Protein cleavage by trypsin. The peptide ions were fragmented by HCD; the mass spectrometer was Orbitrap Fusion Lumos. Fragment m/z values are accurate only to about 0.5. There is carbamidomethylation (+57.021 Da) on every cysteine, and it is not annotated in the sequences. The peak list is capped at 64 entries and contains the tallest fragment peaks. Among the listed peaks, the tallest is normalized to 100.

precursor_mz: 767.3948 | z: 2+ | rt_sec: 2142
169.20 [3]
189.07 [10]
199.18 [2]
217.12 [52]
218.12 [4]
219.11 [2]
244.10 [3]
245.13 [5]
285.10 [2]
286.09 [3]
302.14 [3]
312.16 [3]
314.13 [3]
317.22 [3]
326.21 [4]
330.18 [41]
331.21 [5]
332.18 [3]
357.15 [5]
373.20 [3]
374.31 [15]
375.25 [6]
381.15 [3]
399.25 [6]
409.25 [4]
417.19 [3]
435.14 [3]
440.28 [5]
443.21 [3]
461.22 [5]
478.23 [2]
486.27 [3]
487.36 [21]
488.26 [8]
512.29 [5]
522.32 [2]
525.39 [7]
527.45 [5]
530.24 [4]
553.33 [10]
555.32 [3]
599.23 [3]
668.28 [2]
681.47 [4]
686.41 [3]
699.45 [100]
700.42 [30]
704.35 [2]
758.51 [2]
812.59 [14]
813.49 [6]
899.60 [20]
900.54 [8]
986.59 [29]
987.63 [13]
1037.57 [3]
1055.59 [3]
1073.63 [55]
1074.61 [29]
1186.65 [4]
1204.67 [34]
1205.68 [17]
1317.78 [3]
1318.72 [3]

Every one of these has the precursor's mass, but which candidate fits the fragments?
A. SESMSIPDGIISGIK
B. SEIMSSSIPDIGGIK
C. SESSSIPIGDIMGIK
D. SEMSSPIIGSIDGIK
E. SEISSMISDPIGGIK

It's B: SEIMSSSIPDIGGIK.

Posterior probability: 0.99
Fragment matches:
317.22	y3
374.31	y4
487.36	y5
699.45	y7
812.59	y8
899.60	y9
986.59	y10
1073.63	y11
1204.67	y12
1317.78	y13
217.12	b2
330.18	b3
461.22	b4
681.47	y7-18
1055.59	y11-18
1186.65	y12-18
199.18	b2-18
312.16	b3-18
443.21	b4-18
530.24	b5-18
704.35	b7-18
189.07	a2
302.14	a3
758.51	parent-18^2+
488.26	y5 13C
700.42	y7 13C
813.49	y8 13C
900.54	y9 13C
987.63	y10 13C
1074.61	y11 13C
1205.68	y12 13C
1318.72	y13 13C